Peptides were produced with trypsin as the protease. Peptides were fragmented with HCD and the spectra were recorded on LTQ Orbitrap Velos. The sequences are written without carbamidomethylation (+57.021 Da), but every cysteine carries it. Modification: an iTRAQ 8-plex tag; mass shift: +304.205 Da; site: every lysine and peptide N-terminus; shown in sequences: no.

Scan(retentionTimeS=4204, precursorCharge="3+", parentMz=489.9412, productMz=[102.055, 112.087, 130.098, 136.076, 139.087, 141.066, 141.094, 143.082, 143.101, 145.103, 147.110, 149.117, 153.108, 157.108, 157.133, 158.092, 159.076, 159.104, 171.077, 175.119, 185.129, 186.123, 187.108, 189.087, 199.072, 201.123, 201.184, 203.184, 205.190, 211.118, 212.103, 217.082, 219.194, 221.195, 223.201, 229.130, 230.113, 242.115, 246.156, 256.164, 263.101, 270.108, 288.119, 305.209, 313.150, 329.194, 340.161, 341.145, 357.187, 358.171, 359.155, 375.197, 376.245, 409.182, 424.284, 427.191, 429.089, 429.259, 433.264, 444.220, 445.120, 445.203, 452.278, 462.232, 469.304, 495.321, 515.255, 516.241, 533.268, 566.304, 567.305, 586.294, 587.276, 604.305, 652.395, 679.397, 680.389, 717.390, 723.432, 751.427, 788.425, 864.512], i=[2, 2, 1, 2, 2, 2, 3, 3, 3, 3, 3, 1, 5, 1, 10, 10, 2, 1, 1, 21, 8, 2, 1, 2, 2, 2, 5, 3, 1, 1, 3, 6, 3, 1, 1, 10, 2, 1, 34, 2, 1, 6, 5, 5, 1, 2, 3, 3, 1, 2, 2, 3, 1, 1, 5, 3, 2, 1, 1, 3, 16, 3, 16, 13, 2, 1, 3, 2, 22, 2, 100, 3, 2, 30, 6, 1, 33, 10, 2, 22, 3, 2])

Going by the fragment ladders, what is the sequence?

Neutral precursor mass: 1466.802 Da, from m/z 489.9412 at charge 3+.

y series, read from the C-terminus, starting from water plus a proton (19.018):
y1 175.119: +156.101 = R
y2 246.156: +71.037 = A
y3 375.197: +129.041 = E
y4 462.232: +87.035 = S
y5 533.268: +71.036 = A
y6 604.305: +71.037 = A
y7 717.390: +113.085 = L/I
y8 788.425: +71.035 = A
From the final y ion to the full peptide (MH+): 679.38 = residues left unassigned

For the b series, read from the N-terminus and start from a proton (1.007):
b1 452.278: +451.271 = F with the terminal +304.21
b2 567.305: +115.027 = D
b3 680.389: +113.084 = L/I
b4 751.427: +71.038 = A
b5 864.512: +113.085 = L/I

matched_peptide = FDLALAASEAR; calculated_mass = 1466.804 Da. Note that the steps do not separate L from I.

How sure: very high
Peak identities:
immonium E 102.06
immonium R-NH3 112.09
internal AS-H2O 141.07
internal AA 143.08
y1-H2O 157.11
internal LA-CO 157.13
y1-NH3 158.09
internal AS 159.08
y1 175.12
internal LA 185.13
internal SE-CO 189.09
internal SE-H2O 199.07
internal AAS-H2O 212.10
internal SE 217.08
y2-NH3 229.13
internal AAS 230.11
y2 246.16
internal ALA 256.16
internal ASE-H2O 270.11
internal ASE 288.12
tag ion 305.21
y3-H2O 357.19
y3-NH3 358.17
internal AASE 359.16
y3 375.20
a1 424.28
y4-H2O 444.22
y4-NH3 445.20
b1 452.28
y4 462.23
y5-H2O 515.26
y5-NH3 516.24
y5 533.27
b2 567.31
y6-H2O 586.29
y6-NH3 587.28
y6 604.31
a3 652.40
b3 680.39
y7 717.39
a4 723.43
b4 751.43
y8 788.43
b5 864.51